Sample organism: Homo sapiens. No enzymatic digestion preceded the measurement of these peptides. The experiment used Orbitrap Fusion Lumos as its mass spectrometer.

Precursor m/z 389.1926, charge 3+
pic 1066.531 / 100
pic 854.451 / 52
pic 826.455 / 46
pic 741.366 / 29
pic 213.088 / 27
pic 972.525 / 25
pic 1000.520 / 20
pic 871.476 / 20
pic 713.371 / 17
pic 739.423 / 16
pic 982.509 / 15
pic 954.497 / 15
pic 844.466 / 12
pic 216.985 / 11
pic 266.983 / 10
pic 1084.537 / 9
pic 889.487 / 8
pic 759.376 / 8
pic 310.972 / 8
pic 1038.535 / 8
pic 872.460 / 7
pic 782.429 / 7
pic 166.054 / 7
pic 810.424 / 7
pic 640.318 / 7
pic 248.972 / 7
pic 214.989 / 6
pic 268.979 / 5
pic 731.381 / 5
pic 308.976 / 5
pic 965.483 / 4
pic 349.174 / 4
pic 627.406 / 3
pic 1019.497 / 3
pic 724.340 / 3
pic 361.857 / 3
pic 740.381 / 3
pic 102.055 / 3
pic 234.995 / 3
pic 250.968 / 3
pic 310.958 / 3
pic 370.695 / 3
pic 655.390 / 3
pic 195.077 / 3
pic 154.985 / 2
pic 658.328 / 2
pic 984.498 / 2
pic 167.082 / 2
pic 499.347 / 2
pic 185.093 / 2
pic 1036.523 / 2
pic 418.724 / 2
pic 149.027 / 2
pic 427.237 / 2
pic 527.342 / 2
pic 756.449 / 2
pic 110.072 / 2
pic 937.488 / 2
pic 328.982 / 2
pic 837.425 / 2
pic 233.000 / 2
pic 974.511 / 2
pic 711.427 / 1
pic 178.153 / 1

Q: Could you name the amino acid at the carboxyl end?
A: Residue: methionine (M).

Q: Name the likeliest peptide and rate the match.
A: ETDRRTLQM[Oxidation] [99%]

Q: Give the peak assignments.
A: 166.054 [y1], 1036.523 [y8], 658.328 [b5], 759.376 [b6], 872.460 [b7], 1000.520 [b8], 756.449 [y6-CH4SO], 871.476 [y7-CH4SO], 1019.497 [y8-NH3], 213.088 [b2-H2O], 640.318 [b5-H2O], 741.366 [b6-H2O], 854.451 [b7-H2O], 982.509 [b8-H2O], 102.055 [a1], 731.381 [a6], 844.466 [a7], 972.525 [a8], 527.342 [internal RRTL]

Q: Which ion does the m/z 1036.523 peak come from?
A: The peak at m/z 1036.523 is assigned to y8, which represents the last 8 residues (TDRRTLQM), charge 1+.

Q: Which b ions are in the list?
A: b5, b6, b7 and b8.

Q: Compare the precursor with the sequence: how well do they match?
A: Calculation gives m/z 389.1925, hence an error of +0.2 ppm.

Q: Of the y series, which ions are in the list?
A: y1 and y8.